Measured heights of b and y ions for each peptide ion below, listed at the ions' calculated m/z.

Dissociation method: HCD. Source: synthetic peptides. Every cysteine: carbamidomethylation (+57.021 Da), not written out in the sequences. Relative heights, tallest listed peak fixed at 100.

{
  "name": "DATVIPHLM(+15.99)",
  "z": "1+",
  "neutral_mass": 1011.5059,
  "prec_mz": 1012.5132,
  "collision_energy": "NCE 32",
  "ms2": [[187.071,2,"b2"],[279.137,14,"y2"],[288.119,24,"b3"],[387.187,28,"b4"],[416.196,19,"y3"],[500.271,6,"b5"],[513.249,100,"y4"],[597.324,2,"b6"],[626.333,7,"y5"],[734.383,18,"b7"],[847.467,5,"b8"]]
}

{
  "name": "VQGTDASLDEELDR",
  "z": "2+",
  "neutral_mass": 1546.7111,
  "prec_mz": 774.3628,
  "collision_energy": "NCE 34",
  "ms2": [[175.119,58,"y1"],[228.134,64,"b2"],[285.156,17,"b3"],[290.146,9,"y2"],[386.203,6,"b4"],[403.230,18,"y3"],[501.230,2,"b5"],[532.273,20,"y4"],[661.315,50,"y5"],[776.342,38,"y6"],[889.426,28,"y7"],[976.458,57,"y8"],[1047.495,51,"y9"],[1145.496,2,"b11"],[1162.522,31,"y10"],[1263.570,15,"y11"],[1320.591,100,"y12"],[1448.650,1,"y13"]]
}

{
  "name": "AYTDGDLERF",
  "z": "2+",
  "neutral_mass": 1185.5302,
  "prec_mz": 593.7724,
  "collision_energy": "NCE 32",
  "ms2": [[166.086,9,"y1"],[235.108,30,"b2"],[322.187,10,"y2"],[336.155,5,"b3"],[451.230,10,"y3"],[511.233,1,"b9²⁺"],[564.314,30,"y4"],[679.341,9,"y5"],[736.362,67,"y6"],[851.389,52,"y7"],[952.437,100,"y8"],[1115.500,2,"y9"]]
}

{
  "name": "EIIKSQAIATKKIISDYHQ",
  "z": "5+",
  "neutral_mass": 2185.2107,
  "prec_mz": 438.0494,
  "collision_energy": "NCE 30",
  "ms2": [[147.076,64,"y1"],[243.134,5,"b2"],[284.135,49,"y2"],[286.176,2,"b5²⁺"],[325.132,5,"y5²⁺"],[411.559,4,"y10³⁺"],[435.238,14,"y11³⁺"],[447.199,65,"y3"],[472.933,8,"y12³⁺"],[496.612,8,"y13³⁺"],[502.264,10,"y8²⁺"],[528.308,43,"b10²⁺"],[539.298,3,"y14³⁺"],[562.226,25,"y4"],[566.311,23,"y9²⁺"],[568.309,30,"y15³⁺"],[611.007,29,"y16³⁺"],[616.835,33,"y10²⁺"],[649.258,87,"y5"],[652.354,100,"y11²⁺"],[708.896,23,"y12²⁺"],[744.414,31,"y13²⁺"],[762.342,40,"y6"],[851.960,5,"y15²⁺"],[875.426,27,"y7"],[1003.521,18,"y8"],[1020.578,4,"b18²⁺"]]
}

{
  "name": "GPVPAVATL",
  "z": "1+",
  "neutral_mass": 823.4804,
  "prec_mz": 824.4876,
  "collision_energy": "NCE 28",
  "ms2": [[155.081,3,"b2"],[233.150,3,"y2"],[254.150,6,"b3"],[351.203,3,"b4"],[403.255,3,"y4"],[422.240,22,"b5"],[521.308,35,"b6"],[571.345,100,"y6"],[592.345,27,"b7"],[670.413,2,"y7"],[693.393,12,"b8"]]
}